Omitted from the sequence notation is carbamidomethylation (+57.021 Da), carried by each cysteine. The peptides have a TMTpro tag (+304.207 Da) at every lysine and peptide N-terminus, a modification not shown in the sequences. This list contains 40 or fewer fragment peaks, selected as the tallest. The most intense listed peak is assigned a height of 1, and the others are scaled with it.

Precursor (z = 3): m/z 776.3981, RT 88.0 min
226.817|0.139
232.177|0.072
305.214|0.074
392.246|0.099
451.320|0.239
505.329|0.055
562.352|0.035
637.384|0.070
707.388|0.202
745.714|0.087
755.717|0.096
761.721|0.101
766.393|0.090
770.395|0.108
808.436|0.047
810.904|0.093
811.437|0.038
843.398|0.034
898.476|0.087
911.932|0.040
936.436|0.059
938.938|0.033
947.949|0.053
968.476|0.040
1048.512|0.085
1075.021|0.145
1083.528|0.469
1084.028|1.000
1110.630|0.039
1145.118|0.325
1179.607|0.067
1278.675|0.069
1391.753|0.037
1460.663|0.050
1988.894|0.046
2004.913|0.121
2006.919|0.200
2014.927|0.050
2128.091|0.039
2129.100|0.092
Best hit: unknown

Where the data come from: Digested with trypsin. Measurements were performed with Orbitrap Fusion Lumos as the instrument.